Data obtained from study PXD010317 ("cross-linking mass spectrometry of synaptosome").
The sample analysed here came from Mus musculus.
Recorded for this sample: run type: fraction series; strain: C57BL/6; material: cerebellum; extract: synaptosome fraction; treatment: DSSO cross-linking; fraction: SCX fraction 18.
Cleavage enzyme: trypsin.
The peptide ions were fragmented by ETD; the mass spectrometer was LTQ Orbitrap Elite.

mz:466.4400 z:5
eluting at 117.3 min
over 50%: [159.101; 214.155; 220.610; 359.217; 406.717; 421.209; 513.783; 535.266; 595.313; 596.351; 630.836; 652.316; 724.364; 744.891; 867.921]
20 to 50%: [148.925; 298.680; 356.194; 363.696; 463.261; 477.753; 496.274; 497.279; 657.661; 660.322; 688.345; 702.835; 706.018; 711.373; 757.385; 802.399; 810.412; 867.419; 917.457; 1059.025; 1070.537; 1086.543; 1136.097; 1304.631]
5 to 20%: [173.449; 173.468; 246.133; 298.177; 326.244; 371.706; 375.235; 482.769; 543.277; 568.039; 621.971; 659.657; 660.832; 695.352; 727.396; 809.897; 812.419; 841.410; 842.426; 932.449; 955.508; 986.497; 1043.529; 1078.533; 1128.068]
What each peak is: 375.235 -> y3, 159.101 -> z1, 246.133 -> z2, 359.217 -> z3, 496.274 -> z4, 298.177 -> z5²⁺, 363.696 -> z6²⁺, 841.410 -> z7, 421.209 -> z7²⁺, 477.753 -> z8²⁺, 535.266 -> z9²⁺, 652.316 -> z11²⁺, 702.835 -> z12²⁺, 809.897 -> z14²⁺, 867.419 -> z15²⁺, 706.018 -> z18³⁺, 214.155 -> c2, 596.351 -> c5, 298.680 -> c5²⁺, 711.373 -> c6, 356.194 -> c6²⁺, 812.419 -> c7, 406.717 -> c7²⁺, 463.261 -> c8²⁺, 513.783 -> c9²⁺, 595.313 -> c10²⁺, 630.836 -> c11²⁺, 688.345 -> c12²⁺, 744.891 -> c13²⁺, 802.399 -> c14²⁺, 867.921 -> c15²⁺, 917.457 -> c16²⁺, 657.661 -> c17³⁺, 695.352 -> c18³⁺, 724.364 -> c19³⁺, 727.396 -> z6+H, 955.508 -> z8+H, 1070.537 -> z9+H, 1304.631 -> z11+H
Top candidate: VPRPEDTLTYADLDMVHLSR (prob. 99%)
Modifications: none | Elemental formula: C101H162N28O33S | Mass error: +2.4 ppm | Share of listed intensity explained: 74% | Observed mass: 2327.164 Da